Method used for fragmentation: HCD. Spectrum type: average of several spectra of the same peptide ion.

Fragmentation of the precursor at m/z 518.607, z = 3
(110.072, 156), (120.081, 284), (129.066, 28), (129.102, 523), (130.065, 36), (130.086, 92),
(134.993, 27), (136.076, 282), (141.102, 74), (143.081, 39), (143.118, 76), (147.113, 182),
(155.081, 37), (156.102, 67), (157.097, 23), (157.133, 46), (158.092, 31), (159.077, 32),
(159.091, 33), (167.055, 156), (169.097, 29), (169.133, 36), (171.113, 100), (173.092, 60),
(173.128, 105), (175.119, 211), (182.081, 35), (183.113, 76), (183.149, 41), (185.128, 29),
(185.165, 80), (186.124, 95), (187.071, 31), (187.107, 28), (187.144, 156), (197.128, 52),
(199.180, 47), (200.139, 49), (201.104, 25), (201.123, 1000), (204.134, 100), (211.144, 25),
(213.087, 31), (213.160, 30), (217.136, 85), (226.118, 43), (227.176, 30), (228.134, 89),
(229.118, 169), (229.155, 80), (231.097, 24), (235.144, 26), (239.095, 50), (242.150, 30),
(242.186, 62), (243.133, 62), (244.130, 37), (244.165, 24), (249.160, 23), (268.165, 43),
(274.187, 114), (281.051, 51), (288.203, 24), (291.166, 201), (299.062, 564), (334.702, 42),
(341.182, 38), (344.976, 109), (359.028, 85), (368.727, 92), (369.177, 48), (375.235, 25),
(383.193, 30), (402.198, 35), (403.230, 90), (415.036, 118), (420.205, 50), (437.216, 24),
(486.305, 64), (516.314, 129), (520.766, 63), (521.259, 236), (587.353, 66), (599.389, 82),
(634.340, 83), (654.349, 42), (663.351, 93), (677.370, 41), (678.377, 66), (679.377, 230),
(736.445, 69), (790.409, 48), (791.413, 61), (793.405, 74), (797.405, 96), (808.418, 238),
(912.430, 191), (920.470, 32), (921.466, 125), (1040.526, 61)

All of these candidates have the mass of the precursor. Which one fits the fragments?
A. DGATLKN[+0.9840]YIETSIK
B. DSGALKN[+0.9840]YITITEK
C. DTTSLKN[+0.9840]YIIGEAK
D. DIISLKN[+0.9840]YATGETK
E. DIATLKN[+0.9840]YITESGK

Candidate E, DIATLKN[+0.9840]YITESGK. b and y ions with a match: 1 for A, 1 for B, 1 for C, 3 for D and 13 for E.

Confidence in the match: 0.99
Peak annotations: 147.113 y1 +K, 204.134 y2 +G, 291.166 y3 +S, 420.205 y4 +E, 521.259 y5 +T, 634.340 y6 +I, 797.405 y7 +Y, 912.430 y8 +N[+0.9840], 1040.526 y9 +K, 520.766 y9^2, 663.351 y12^2 +ATL, 229.118 b2 +DI, 920.470 b8, 129.102 y1-H2O, 130.086 y1-NH3, 186.124 y2-H2O, 187.107 y2-NH3, 402.198 y4-H2O, 654.349 y12-H2O^2, 383.193 b4-H2O, 201.123 a2, 136.076 imm Y